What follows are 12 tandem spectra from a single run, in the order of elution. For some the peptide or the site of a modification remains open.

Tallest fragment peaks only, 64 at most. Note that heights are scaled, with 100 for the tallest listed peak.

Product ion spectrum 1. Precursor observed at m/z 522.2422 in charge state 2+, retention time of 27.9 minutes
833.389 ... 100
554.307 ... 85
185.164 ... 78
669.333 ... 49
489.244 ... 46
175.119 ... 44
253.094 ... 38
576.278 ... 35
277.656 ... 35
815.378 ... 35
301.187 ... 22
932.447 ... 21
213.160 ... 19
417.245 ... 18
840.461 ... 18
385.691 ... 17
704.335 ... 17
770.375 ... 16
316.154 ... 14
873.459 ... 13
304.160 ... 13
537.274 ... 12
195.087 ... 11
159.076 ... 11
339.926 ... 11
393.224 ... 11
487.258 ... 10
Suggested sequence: GDTTDHIER - very strong
Calculated monoisotopic mass: 1042.4680 Da
Backbone bonds with an ion: 6 of 8
Protein match: Hemopexin (hpxa, A0A1S3PQV6)
Position in protein: 248-256
Observed mass: 1042.470 Da
Peak labels: 175.12 [y1 +R] | 304.16 [y2 +E] | 417.25 [y3 +I] | 554.31 [y4 +H] | 277.66 [y4++] | 669.33 [y5 +D] | 770.38 [y6 +T] | 385.69 [y6++] | 537.27 [y4-NH3]

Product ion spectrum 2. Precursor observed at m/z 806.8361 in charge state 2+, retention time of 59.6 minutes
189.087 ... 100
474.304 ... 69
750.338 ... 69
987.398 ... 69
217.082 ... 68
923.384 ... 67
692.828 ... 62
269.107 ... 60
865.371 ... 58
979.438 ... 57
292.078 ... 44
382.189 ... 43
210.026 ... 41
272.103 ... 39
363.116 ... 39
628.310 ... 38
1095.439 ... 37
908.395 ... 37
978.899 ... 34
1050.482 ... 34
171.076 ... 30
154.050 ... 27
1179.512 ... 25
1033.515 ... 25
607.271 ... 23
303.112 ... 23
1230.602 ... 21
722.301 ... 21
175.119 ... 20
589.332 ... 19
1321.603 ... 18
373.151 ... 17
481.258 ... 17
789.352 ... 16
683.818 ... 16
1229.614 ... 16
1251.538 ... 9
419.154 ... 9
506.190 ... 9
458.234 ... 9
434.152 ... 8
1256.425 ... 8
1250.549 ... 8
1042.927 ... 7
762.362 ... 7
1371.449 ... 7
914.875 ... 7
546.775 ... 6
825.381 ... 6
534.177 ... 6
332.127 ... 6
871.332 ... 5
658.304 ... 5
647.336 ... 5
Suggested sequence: MC(cam)AAEAAVSDD(-h2o)SFEK - weak; MC(cam)AAEAAVSDDSFE(-h2o)K - very weak; MC(cam)AAEAAVSDDS(-h2o)FEK - very weak; MC(cam)AAEAAVSD(-h2o)DSFEK - very weak
Protein match: Albumin 1 (alb1, P21848)
Position in protein: 413-427
Observed mass: 1611.658 Da
Peak labels, taking the likeliest candidate: 607.27 [y5] | 722.30 [y6 +D] | 908.40 [y8 +VS] | 979.44 [y9 +A] | 1050.48 [y10 +A] | 1179.51 [y11 +E] | 1250.55 [y12 +A] | 1321.60 [y13 +A] | 292.08 [b2 +MC(cam)] | 363.12 [b3 +A] | 434.15 [b4 +A] | 303.11 [internal-C(cam)AA]

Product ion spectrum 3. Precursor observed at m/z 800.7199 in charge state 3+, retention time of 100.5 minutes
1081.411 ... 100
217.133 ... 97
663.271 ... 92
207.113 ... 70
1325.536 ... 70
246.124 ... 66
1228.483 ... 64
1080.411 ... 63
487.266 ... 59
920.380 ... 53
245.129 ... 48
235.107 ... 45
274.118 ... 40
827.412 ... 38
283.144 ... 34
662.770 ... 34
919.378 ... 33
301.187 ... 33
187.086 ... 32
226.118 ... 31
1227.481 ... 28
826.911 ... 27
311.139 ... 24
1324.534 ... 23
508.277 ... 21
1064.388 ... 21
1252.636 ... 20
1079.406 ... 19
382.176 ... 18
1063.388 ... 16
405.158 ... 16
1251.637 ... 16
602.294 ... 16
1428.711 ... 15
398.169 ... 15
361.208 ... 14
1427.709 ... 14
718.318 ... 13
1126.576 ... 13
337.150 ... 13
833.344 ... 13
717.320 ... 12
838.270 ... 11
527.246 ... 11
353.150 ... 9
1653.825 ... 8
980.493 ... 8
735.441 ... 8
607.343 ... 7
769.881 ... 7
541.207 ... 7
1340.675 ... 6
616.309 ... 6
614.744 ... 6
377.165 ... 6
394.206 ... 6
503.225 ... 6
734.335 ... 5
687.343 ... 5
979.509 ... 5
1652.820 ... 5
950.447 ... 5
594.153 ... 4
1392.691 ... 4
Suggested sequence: AYYFAEPQSVDFEDKVFVDK isolated at M+3 - very strong
Calculated monoisotopic mass: 2396.1212 Da
Backbone bonds with an ion: 11 of 19
Protein match: Heparin cofactor 2 (LOC106580206, A0A1S3NM66)
Position in protein: 256-275
Observed mass: 2399.138 Da (M+3 peak)
Peak labels: 361.21 [y3 +VDK] | 508.28 [y4 +F] | 607.34 [y5 +V] | 735.44 [y6 +K] | 979.51 [y8 +ED] | 1126.58 [y9 +F] | 1340.68 [y11 +VD] | 1427.71 [y12 +S] | 1652.82 [y14 +PQ] | 826.91 [y14++] | 235.11 [b2 +AY] | 398.17 [b3 +Y] | 207.11 [a2] | 827.41 [y14++ M+1] | 1428.71 [y12 M+1] | 1653.83 [y14 M+1]

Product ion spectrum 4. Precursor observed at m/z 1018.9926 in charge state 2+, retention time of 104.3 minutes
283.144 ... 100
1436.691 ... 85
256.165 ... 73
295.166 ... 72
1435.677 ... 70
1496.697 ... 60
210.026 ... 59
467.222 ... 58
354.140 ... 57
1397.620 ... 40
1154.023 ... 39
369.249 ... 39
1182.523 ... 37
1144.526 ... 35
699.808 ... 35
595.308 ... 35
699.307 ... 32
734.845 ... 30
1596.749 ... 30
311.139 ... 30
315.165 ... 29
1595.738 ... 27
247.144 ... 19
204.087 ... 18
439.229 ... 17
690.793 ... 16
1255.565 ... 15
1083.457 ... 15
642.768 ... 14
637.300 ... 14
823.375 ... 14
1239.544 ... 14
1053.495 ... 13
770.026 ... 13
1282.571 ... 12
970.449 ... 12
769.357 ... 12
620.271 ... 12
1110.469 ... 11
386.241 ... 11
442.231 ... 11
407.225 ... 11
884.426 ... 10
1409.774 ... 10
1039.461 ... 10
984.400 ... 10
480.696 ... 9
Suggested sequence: LSNVNQMEHGETGVVFYL - strong
Calculated monoisotopic mass: 2035.9673 Da
Backbone bonds with an ion: 7 of 17
Protein match: Fetuin B (fetub, A0A1S3KK24)
Position in protein: 60-77
Observed mass: 2035.971 Da
Peak labels: 295.17 [y2 +YL] | 442.23 [y3 +F] | 315.17 [b3 +LSN] | 1053.50 [b9] | 1239.54 [b11 +GE] | 620.27 [b11++] | 1397.62 [b13 +TG] | 699.31 [b13++] | 1496.70 [b14 +V] | 1595.74 [b15 +V] | 769.36 [b7-H2O] | 690.79 [b13-NH3++] | 256.17 [internal-GVV] | 699.81 [b13++ M+1] | 1596.75 [b15 M+1]

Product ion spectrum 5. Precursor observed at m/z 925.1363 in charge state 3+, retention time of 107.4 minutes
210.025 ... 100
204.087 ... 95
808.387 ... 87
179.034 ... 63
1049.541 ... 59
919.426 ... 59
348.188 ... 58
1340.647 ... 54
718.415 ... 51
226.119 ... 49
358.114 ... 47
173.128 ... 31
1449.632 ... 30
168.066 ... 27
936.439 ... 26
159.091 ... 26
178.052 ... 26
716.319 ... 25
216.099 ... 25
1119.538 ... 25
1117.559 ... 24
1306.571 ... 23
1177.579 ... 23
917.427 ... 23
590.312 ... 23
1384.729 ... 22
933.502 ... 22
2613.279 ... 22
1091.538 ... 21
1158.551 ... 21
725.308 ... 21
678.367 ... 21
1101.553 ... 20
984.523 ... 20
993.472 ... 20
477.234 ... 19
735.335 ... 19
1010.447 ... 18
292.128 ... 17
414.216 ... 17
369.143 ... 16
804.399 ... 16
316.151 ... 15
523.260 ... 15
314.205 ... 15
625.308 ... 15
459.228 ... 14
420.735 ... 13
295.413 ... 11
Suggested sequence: FEKTIVSQEEQIYQLQSMLESNK isolated at M+1 - strong
Calculated monoisotopic mass: 2771.3688 Da
Backbone bonds with an ion: 10 of 22
Protein match: Fibrinogen gamma chain (fgg, A0A1S3RF10)
Position in protein: 115-137
Observed mass: 2772.387 Da (M+1 peak)
Peak labels: 348.19 [y3 +SNK] | 477.23 [y4 +E] | 590.31 [y5 +L] | 808.39 [y7 +SM] | 936.44 [y8 +Q] | 1049.54 [y9 +L] | 1177.58 [y10 +Q] | 1340.65 [y11 +Y] | 718.42 [b6] | 933.50 [b8 +SQ] | 459.23 [y4-H2O] | 919.43 [y8-NH3] | 523.26 [b9-NH3++] | 314.21 [internal-TIV]

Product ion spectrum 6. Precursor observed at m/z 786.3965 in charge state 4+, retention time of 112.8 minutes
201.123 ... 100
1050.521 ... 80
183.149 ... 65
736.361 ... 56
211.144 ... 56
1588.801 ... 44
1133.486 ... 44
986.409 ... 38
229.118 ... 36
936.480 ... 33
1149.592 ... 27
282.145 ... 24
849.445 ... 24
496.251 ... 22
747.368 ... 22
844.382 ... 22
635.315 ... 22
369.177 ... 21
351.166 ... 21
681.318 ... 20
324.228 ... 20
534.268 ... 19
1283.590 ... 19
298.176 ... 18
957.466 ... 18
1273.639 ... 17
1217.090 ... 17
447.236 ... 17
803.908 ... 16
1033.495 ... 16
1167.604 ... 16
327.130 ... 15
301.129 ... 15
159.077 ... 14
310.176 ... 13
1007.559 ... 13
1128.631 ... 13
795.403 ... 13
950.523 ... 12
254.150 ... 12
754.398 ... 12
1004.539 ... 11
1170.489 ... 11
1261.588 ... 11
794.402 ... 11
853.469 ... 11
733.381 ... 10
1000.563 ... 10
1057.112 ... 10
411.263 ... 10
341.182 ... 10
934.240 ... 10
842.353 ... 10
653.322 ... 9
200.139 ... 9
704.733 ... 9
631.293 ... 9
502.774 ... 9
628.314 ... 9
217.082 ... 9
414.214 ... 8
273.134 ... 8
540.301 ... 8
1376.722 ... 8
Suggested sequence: EVASPLLSEVDLHYPDN(deam)LVNSLTTSHYK - very weak; EVASPLLSEVDLHYPDNLVNSLTTSHYK isolated at M+1 - very weak
Observed mass: 3141.557 Da
Peak labels, taking the likeliest candidate: 310.18 [y2 +YK] | 447.24 [y3 +H] | 534.27 [y4 +S] | 635.32 [y5 +T] | 736.36 [y6 +T] | 849.45 [y7 +L] | 936.48 [y8 +S] | 1050.52 [y9 +N] | 1149.59 [y10 +V] | 795.40 [y14++] | 1217.09 [y21++] | 1273.64 [y22++ +L] | 229.12 [b2 +EV] | 1033.50 [y9-NH3] | 282.15 [b3-H2O] | 369.18 [b4-H2O] | 201.12 [a2] | 159.08 [internal-AS] | 183.15 [internal-PL-CO] | 211.14 [internal-PL] | 217.08 [internal-SE] | 273.13 [internal-HY-CO] | 298.18 [internal-SPL] | 301.13 [internal-HY] | 324.23 [internal-PLL] | 411.26 [internal-SPLL] | 414.21 [internal-LHY] | 540.30 [internal-PLLSE]

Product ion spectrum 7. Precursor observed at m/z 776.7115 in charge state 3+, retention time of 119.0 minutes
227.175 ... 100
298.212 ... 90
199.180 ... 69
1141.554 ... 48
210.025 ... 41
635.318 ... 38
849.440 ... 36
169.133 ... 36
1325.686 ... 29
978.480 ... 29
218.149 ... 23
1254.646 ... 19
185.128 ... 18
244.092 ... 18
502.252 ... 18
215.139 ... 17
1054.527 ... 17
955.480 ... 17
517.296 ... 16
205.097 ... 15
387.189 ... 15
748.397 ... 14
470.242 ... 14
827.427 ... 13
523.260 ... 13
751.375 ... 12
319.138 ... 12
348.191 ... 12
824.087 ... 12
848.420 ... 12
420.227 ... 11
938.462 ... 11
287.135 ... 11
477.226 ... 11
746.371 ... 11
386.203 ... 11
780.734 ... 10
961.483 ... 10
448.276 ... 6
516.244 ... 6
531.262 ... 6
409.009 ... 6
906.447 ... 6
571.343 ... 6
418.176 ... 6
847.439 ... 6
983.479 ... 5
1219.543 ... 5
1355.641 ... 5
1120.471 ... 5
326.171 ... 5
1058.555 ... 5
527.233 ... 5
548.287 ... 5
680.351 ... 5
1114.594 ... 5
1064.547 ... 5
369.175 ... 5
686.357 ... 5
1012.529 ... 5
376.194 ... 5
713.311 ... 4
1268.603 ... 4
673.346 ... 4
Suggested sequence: FGNEIAGFHNWVQFYLQEK isolated at M+1 - strong
Calculated monoisotopic mass: 2326.1171 Da
Backbone bonds with an ion: 8 of 18
Protein match: Uridylate-specific endoribonuclease (endouc, A0A1S3KQ48)
Position in protein: 191-209
Observed mass: 2327.113 Da (M+1 peak)
Peak labels: 517.30 [y4] | 680.35 [y5 +Y] | 827.43 [y6 +F] | 955.48 [y7 +Q] | 746.37 [y11++] | 848.42 [y13++ +GF] | 205.10 [b2 +FG] | 319.14 [b3 +N] | 386.20 [y3-H2O] | 387.19 [y3-NH3] | 938.46 [y7-NH3]

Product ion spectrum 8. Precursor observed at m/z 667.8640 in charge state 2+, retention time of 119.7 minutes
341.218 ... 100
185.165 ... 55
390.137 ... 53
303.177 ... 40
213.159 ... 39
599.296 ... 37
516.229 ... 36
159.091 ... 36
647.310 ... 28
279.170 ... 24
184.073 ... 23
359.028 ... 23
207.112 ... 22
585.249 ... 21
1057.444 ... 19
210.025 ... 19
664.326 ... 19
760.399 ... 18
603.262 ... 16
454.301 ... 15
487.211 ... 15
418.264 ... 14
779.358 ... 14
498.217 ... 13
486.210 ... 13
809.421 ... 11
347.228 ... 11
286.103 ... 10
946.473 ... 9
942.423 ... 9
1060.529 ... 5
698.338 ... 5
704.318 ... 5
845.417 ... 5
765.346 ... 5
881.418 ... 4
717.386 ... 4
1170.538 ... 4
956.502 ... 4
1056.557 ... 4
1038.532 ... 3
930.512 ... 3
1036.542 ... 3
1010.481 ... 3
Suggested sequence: LVQLPTTTDSFL - weak
Observed mass: 1333.713 Da
Peak labels: 279.17 [y2 +FL] | 881.42 [y8] | 213.16 [b2 +LV] | 341.22 [b3 +Q] | 454.30 [b4 +L] | 1056.56 [b10] | 185.17 [a2] | 516.23 [internal-PTTTD] | 603.26 [internal-PTTTDS]

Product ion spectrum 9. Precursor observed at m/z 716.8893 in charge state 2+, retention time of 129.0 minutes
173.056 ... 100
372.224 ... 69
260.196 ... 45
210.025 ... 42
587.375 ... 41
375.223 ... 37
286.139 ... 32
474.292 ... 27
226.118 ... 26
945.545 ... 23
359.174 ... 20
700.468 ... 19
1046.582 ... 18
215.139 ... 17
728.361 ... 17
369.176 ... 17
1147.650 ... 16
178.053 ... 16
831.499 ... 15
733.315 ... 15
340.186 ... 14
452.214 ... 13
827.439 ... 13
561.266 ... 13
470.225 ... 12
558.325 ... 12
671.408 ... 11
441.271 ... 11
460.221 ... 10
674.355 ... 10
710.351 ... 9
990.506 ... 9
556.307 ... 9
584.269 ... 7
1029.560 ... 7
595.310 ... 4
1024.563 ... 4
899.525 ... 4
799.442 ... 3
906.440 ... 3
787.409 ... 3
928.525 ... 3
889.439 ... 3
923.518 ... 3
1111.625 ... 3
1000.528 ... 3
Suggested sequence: (carb)-ELTTNMIIVDLK - weak; (carb)-ELTTNMILVDLK - weak
Observed mass: 1431.764 Da
Peak labels, taking the likeliest candidate: 260.20 [y2 +LK] | 375.22 [y3 +D] | 474.29 [y4 +V] | 587.38 [y5 +I] | 831.50 [y7 +MI] | 945.55 [y8 +N] | 1046.58 [y9 +T] | 173.06 [b1 +(carb)-E] | 286.14 [b2 +L] | 733.32 [b6] | 1029.56 [y9-NH3] | 369.18 [b3-H2O] | 470.23 [b4-H2O] | 584.27 [b5-H2O] | 215.14 [internal-LT] | 359.17 [internal-NMI] | 441.27 [internal-IIVD] | 460.22 [internal-TNMI]

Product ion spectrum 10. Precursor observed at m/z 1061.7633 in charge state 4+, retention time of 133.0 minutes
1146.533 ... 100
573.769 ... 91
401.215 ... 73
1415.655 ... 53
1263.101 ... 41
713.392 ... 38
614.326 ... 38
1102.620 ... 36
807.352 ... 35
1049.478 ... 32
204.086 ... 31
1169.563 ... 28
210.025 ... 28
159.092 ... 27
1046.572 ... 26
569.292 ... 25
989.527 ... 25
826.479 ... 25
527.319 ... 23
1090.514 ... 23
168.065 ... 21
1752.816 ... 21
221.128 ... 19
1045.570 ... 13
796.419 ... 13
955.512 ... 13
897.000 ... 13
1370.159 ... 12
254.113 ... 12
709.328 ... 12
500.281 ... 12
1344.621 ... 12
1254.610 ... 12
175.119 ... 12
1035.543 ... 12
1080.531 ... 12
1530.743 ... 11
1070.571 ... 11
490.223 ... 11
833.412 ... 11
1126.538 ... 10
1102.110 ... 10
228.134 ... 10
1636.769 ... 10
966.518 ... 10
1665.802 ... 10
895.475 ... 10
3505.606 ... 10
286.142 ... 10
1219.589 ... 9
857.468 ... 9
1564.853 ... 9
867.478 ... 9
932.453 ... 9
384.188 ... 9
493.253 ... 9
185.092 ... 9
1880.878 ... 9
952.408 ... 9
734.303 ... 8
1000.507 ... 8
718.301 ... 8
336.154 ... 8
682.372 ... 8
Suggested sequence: TFSWTMAPSVLGDLNVSVSAEAVQ(deam)SHIAC(cam)DNEIVNVPER - weak; TFSWTMAPSVLGDLN(deam)VSVSAEAVQSHIAC(cam)DNEIVNVPER - very weak; TFSWTMAPSVLGDLNVSVSAEAVQSHIAC(cam)DNEIVNVPER isolated at M+1 - very weak
Observed mass: 4243.024 Da
Peak labels, taking the likeliest candidate: 175.12 [y1 +R] | 401.22 [y3 +PE] | 500.28 [y4 +V] | 614.33 [y5 +N] | 713.39 [y6 +V] | 826.48 [y7 +I] | 955.51 [y8 +E] | 1344.62 [y11 +C(cam)DN] | 1415.66 [y12 +A] | 1665.80 [y14 +HI] | 833.41 [y14++] | 1752.82 [y15 +S] | 1126.54 [y20++] | 1219.59 [y22++ +VS] | 1263.10 [y23++ +S] | 336.15 [b3 +TFS] | 1530.74 [b29++] | 384.19 [y3-NH3] | 932.45 [y16-H2O++] | 1254.61 [y23-NH3++] | 807.35 [b7-H2O] | 1090.51 [b10-H2O] | 1636.77 [b31-NH3++] | 221.13 [a2] | 185.09 [internal-PS] | 228.13 [internal-LN] | 286.14 [internal-LGD] | 569.29 [internal-PSVLGD] | 159.09 [imm(W)]

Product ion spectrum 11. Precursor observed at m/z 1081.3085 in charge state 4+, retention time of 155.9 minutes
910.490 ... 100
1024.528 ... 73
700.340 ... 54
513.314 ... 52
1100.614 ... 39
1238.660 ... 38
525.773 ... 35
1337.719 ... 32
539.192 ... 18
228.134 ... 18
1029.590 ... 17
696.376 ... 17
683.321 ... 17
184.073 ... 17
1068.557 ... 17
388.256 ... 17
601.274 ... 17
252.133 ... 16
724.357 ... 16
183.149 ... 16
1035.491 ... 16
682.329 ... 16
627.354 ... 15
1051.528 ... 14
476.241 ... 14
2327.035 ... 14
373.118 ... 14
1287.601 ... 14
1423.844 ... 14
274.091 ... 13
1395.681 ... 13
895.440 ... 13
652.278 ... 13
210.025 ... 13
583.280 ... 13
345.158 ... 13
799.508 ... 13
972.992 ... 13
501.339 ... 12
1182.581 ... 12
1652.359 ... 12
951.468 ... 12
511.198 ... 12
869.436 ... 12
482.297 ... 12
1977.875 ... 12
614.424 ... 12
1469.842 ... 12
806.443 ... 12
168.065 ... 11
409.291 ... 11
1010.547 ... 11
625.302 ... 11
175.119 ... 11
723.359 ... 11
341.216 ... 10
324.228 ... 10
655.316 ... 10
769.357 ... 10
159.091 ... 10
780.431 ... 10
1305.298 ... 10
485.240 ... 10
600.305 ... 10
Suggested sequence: C(cam)AIQQVPATVIVDTC(cam)PDC(cam)PTVVQLDDPIIAETANLILQK isolated at M+3 - strong
Calculated monoisotopic mass: 4318.1899 Da
Backbone bonds with an ion: 11 of 38
Protein match: Fetuin-B isoform X1 (si:ch211-284e20.8, A0A1S3KKG9)
Position in protein: 126-164
Observed mass: 4321.205 Da (M+3 peak)
Peak labels: 388.26 [y3 +LQK] | 501.34 [y4 +I] | 614.42 [y5 +L] | 799.51 [y7 +AN] | 1029.59 [y9 +ET] | 1100.61 [y10 +A] | 1423.84 [y13 +PII] | 345.16 [b3 +C(cam)AI] | 601.27 [b5 +QQ] | 700.34 [b6 +V] | 1068.56 [b10] | 682.33 [b6-H2O] | 683.32 [b6-NH3] | 951.47 [b9-H2O] | 1051.53 [b10-NH3] | 324.23 [internal-PII] | 341.22 [internal-VQL] | 373.12 [internal-C(cam)PD] | 482.30 [internal-PATVI]

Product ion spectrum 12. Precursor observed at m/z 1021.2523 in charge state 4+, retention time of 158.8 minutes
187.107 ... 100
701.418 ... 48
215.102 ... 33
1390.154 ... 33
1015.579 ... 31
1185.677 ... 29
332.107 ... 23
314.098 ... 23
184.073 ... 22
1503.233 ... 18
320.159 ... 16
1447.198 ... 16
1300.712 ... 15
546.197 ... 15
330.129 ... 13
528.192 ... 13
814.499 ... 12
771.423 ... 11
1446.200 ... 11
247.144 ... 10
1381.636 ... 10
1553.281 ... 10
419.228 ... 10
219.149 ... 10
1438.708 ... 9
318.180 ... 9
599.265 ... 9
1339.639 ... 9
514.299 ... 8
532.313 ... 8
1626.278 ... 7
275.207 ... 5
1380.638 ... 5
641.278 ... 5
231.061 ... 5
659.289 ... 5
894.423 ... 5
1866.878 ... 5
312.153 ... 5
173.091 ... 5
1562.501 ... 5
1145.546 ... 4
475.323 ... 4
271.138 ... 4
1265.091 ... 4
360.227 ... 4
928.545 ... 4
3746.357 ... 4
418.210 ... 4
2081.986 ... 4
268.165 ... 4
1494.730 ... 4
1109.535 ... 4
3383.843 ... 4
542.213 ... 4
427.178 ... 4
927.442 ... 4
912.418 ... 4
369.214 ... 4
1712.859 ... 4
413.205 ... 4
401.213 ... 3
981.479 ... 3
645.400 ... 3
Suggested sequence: DVDDTLTAFVLITMQEAHTIC(cam)ENYDGISNLPESIKK isolated at M+1 - very weak; DVDDTLTAFVLITMQEAHTIC(cam)EN(deam)YDGISNLPESIKK - very weak; DVDDTLTAFVLITMQ(deam)EAHTIC(cam)ENYDGISNLPESIKK - very weak
Observed mass: 4080.980 Da (M+1 peak)
Peak labels, taking the likeliest candidate: 275.21 [y2 +KK] | 475.32 [y4 +SI] | 701.42 [y6 +PE] | 814.50 [y7 +L] | 928.55 [y8 +N] | 1015.58 [y9 +S] | 1185.68 [y11 +GI] | 1300.71 [y12 +D] | 1866.88 [y16] | 1109.54 [y19++ +HTI] | 1446.20 [y25++] | 215.10 [b2 +DV] | 330.13 [b3 +D] | 546.20 [b5 +DT] | 659.29 [b6 +L] | 981.48 [y17-H2O++] | 1265.09 [y22-NH3++] | 1380.64 [y24-H2O++] | 528.19 [b5-H2O] | 641.28 [b6-H2O] | 187.11 [a2] | 173.09 [internal-TA] | 219.15 [internal-FV-CO] | 231.06 [internal-DD] | 247.14 [internal-FV] | 314.10 [internal-DDT-H2O] | 318.18 [internal-AFV] | 320.16 [internal-TAF] | 332.11 [internal-DDT] | 360.23 [internal-FVL] | 419.23 [internal-TAFV]

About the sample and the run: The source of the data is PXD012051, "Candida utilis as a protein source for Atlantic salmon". The sample derives from Salmo salar. Conditions of this sample: material: blood plasma. Proteins were subjected to digestion with trypsin. Tandem mass spectra were obtained on Q Exactive.